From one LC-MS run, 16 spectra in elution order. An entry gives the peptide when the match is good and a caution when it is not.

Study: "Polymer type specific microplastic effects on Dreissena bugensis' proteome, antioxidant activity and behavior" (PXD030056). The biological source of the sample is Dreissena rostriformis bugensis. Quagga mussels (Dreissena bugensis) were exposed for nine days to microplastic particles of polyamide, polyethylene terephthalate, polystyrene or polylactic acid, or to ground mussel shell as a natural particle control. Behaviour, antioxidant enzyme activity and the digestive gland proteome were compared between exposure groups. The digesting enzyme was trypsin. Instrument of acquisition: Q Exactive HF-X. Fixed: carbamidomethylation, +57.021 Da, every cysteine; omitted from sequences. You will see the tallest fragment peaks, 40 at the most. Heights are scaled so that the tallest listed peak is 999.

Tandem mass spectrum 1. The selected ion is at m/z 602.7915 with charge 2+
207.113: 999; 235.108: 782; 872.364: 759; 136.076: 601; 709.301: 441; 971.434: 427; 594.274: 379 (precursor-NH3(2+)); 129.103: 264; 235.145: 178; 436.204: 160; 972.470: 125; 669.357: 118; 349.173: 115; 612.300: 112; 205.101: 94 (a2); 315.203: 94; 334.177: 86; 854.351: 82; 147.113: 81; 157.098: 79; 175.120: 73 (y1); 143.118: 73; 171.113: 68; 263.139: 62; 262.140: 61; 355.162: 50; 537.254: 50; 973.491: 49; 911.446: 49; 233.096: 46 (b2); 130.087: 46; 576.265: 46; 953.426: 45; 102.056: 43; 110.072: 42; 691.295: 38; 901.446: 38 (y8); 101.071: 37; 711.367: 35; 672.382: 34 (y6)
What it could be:
  TMANDNVANVR | weak, 40%

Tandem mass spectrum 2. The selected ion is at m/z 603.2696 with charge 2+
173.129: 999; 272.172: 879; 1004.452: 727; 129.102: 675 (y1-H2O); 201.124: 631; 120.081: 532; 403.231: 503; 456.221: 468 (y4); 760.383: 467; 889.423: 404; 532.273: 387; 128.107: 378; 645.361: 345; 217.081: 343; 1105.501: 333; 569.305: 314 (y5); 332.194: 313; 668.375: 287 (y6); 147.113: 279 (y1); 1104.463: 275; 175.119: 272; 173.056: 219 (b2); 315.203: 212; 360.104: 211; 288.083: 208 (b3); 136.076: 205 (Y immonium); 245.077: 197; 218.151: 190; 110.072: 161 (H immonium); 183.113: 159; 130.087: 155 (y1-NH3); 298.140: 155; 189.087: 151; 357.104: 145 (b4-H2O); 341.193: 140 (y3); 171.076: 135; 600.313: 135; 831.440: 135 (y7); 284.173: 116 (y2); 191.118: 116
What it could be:
  DGDSYVIN[+0.9840]GHK | strong, 90%
PTMs: deamidation on N8
Elemental formula: C51H76N14O20
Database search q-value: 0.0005
Order not shown by the fragments: D1-G2

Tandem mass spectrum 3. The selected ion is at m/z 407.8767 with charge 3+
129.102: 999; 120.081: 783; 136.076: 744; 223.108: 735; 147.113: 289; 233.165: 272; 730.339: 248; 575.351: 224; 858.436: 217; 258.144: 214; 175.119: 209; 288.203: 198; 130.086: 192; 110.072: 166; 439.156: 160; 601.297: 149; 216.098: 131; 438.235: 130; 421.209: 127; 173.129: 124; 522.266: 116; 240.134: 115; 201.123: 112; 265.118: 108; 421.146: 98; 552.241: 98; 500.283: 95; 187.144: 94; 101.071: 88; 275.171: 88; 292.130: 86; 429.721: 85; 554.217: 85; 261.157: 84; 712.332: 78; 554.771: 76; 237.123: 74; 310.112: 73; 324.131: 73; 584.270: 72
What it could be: no peptide assigned

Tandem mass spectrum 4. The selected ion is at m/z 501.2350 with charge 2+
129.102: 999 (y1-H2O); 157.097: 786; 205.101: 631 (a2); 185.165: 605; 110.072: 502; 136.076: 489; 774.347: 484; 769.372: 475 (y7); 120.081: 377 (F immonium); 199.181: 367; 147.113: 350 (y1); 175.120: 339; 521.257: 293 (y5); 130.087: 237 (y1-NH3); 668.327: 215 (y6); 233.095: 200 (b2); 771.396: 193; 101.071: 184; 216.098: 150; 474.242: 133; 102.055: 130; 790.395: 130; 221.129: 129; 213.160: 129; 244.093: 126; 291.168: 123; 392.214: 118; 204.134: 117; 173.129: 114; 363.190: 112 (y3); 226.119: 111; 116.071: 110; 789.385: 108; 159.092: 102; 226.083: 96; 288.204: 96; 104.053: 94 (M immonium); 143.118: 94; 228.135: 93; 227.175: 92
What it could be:
  TMTFGTTDK | very strong, 99%
PTMs: none
Elemental formula: C42H68N10O16S
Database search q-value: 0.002
Cleavage: one end was not made by the enzyme
Order not shown by the fragments: T1-M2, G5-T6, T7-D8

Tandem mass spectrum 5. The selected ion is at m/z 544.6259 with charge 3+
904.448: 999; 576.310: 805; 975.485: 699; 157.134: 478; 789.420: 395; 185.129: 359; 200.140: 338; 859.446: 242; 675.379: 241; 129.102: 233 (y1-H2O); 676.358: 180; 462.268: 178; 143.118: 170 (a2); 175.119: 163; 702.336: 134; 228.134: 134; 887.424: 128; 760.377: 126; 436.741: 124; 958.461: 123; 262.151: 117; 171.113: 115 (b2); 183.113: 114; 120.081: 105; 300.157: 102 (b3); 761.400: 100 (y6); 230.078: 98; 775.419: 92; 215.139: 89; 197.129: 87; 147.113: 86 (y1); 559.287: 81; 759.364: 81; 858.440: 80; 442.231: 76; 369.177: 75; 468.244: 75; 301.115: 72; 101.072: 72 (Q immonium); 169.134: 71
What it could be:
  VAELESQLETQKQK as its M+1 isotope | very weak, 35%

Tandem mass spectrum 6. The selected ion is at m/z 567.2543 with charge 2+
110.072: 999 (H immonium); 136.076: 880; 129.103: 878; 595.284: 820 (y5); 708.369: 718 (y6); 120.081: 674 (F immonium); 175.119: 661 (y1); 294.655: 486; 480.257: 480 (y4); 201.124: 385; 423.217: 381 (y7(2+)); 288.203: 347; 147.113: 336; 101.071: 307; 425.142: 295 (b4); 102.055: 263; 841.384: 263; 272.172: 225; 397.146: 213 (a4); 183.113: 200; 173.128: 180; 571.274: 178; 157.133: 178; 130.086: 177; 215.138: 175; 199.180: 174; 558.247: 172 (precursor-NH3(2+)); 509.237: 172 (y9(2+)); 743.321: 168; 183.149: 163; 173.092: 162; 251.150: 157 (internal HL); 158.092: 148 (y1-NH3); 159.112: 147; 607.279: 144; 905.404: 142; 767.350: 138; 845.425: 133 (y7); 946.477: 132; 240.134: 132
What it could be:
  DGDHLDSFAR as its M+1 isotope | very strong, 99%
PTMs: none
Elemental formula: C47H69N15O18
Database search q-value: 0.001
Order not shown by the fragments: G2-D3, S7-A9

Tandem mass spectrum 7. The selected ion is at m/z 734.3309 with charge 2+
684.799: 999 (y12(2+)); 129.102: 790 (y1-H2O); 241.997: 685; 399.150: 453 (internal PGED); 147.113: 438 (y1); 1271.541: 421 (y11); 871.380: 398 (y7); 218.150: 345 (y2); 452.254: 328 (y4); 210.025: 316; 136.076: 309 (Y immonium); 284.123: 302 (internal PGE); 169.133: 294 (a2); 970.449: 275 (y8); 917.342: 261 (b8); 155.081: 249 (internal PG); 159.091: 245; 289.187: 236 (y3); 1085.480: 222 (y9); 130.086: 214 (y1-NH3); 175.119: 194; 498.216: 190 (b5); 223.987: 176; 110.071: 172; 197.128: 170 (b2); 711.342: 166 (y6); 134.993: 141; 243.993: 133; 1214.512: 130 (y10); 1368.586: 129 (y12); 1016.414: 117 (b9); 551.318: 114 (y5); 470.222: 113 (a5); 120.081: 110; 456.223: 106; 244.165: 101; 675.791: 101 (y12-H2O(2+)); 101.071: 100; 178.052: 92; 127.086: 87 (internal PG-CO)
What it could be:
  VPGEDVCCVYAAK | very strong, 99%
PTMs: only the fixed ones
Elemental formula: C62H98N16O21S2
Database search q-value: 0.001
Cleavage: one end was not made by the enzyme
Order not shown by the fragments: none

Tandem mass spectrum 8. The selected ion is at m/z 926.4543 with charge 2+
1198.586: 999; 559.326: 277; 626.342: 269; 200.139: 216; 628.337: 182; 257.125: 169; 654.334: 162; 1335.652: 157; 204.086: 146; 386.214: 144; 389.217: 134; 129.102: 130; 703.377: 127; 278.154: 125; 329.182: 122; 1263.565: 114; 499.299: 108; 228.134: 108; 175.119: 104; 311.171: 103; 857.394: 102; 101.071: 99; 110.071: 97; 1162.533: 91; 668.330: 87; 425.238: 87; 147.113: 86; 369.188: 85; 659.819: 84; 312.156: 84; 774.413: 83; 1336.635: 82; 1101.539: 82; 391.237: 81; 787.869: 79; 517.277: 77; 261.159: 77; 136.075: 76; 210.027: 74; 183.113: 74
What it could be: no reliable match

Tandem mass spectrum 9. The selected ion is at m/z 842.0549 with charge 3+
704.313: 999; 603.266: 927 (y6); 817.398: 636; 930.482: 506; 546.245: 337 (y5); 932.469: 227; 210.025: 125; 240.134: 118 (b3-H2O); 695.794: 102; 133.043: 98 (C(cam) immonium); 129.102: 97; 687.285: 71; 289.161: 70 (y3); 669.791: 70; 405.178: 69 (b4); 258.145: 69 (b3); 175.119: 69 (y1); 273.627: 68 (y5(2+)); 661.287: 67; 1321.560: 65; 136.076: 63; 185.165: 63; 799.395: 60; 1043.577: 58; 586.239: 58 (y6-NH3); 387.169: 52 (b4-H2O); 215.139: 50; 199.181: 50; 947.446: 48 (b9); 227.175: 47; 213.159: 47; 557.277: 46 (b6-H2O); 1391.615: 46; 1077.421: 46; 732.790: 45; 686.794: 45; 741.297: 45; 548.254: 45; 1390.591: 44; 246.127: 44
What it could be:
  GSIM[+15.9949]GLDKEGADDCILLN[+0.9840]GPCGGR as its M+2 isotope | weak, 50%
  GSIM[+15.9949]GLDKEGADDCILLNGPCGGR as its M+3 isotope | weak, 40%
The extra dalton could be deamidation or an isotope peak.

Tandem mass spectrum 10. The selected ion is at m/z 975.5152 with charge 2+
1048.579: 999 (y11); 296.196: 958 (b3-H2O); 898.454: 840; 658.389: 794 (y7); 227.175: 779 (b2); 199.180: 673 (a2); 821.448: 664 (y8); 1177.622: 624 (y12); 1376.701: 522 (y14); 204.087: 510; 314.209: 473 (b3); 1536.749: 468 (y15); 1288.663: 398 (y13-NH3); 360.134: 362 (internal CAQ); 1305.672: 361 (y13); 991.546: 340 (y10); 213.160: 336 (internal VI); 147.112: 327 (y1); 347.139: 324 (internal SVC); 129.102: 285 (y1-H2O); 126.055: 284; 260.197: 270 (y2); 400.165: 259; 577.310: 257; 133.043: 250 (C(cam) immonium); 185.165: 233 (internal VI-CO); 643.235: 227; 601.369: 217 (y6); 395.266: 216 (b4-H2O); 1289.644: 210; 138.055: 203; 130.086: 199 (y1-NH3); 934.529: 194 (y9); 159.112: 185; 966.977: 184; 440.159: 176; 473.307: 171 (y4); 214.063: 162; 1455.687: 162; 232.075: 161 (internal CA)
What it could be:
  LLSVCAQEGGLYGGANVIK as its M+1 isotope | very strong, 99%
PTMs: only the fixed ones
Elemental formula: C85H141N23O27S
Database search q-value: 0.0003
Order not shown by the fragments: G14-A15, N16-V17

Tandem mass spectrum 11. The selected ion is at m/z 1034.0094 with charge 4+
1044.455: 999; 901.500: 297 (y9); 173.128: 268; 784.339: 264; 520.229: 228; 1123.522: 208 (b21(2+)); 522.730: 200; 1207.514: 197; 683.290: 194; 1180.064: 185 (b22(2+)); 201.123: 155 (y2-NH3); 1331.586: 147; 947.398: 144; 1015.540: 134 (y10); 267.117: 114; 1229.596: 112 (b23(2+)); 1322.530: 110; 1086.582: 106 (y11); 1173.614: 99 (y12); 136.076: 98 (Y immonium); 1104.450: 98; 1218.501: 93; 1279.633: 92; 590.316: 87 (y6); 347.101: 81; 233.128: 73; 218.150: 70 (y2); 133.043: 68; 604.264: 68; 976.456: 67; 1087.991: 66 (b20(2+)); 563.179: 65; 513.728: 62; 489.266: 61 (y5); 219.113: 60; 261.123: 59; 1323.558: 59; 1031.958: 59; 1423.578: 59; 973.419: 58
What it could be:
  YM[+15.9949]ATDSFTAAHGDRPNVPNIAIVVTDGQSANPTLTAAEAK as its M+2 isotope | moderate, 65%
  YMATDSFTAAHGDRP[+15.9949]NVPNIAIVVTDGQSANPTLTAAEAK as its M+2 isotope | very weak, 10%
  YMATDSFTAAHGDRPNVP[+15.9949]NIAIVVTDGQSANPTLTAAEAK as its M+2 isotope | very weak, 10%
  YMATDSFTAAH[+15.9949]GDRPNVPNIAIVVTDGQSANPTLTAAEAK as its M+2 isotope | very weak, 5%
These differ only in where the modification sits.

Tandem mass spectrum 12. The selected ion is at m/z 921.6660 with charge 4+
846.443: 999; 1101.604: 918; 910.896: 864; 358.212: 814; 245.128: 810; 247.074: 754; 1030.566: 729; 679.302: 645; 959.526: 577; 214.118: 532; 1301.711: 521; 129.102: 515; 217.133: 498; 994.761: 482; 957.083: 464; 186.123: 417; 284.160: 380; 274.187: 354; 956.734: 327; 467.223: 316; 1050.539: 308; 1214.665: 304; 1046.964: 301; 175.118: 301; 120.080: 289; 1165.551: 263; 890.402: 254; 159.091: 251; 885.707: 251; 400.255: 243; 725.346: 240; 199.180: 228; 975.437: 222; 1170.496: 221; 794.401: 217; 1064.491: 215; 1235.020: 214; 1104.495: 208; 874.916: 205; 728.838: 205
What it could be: not identified

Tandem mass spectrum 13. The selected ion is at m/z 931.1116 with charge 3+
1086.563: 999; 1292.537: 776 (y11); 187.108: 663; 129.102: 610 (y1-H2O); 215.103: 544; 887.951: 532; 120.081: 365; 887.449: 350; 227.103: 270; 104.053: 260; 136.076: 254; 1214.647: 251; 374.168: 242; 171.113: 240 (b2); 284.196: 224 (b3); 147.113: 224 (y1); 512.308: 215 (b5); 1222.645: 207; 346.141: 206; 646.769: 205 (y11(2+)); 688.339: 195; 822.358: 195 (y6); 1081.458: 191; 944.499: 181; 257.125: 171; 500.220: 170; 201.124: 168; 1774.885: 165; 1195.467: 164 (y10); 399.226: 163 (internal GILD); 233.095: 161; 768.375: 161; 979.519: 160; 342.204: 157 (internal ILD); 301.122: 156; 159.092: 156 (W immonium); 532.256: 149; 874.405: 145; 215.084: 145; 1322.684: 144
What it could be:
  LGILDLLDEECKVPNGSDSNWCQK as its M+1 isotope | strong, 90%
PTMs: only the fixed ones
Elemental formula: C118H188N32O42S2
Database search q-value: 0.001
Order not shown by the fragments: L1-G2, L4-D5, L6-V13, N15-D18, S19-Q23

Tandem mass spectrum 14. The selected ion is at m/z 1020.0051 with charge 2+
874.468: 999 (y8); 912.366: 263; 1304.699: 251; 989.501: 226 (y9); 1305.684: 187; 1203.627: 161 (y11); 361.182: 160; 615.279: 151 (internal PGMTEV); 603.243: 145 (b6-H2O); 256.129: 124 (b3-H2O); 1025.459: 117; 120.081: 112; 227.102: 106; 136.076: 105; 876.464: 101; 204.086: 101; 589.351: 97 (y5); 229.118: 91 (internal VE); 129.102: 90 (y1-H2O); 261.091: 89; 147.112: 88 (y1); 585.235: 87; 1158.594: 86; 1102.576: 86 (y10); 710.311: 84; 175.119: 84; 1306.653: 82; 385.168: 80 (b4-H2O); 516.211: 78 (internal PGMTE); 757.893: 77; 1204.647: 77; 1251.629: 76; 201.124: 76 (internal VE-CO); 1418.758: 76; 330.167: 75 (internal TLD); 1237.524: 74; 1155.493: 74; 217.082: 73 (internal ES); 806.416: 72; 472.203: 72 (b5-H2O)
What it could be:
  SSVESMITTLDPGMTEVIK as its M+1 isotope | strong, 90%
PTMs: none
Elemental formula: C86H148N20O32S2
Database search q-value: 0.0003
Order not shown by the fragments: S1-T8, P12-M14, T15-I18

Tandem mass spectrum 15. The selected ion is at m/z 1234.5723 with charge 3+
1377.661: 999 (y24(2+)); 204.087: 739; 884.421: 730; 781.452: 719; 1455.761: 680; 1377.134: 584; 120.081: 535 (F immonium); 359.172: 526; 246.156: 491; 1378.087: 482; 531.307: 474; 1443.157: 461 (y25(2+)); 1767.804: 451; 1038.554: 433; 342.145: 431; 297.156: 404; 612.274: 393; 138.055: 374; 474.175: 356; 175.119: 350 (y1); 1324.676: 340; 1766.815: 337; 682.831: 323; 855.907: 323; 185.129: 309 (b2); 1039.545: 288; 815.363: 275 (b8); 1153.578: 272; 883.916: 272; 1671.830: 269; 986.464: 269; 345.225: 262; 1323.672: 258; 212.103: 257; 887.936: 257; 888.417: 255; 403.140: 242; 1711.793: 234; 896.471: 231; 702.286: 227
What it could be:
  IAGCNAEVMPSQWEFQIGPCEGIDAGDHLWVGR as its M+2 isotope | weak, 40%

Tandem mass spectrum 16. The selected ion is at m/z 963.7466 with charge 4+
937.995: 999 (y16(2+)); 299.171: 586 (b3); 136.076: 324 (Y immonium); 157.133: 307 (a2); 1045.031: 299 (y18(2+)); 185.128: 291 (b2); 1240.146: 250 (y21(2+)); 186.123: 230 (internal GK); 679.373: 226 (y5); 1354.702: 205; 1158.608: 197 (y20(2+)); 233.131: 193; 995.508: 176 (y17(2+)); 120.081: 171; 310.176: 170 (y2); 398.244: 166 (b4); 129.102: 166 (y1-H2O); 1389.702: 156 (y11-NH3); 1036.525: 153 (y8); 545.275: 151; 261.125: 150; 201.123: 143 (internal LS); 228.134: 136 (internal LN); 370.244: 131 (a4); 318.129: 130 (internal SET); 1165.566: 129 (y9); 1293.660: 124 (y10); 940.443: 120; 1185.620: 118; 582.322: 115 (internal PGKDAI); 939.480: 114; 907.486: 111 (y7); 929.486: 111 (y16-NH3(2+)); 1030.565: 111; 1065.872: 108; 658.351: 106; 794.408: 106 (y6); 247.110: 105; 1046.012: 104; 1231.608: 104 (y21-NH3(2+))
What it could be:
  ALNVMLSETVQAIYNLVDPGKDAIKEELDQQLYK as its M+3 isotope | weak, 45%
  ALNVMLSETVQ[+0.9840]AIYNLVDPGKDAIKEELDQQLYK as its M+2 isotope | weak, 40%
The extra dalton could be deamidation or an isotope peak.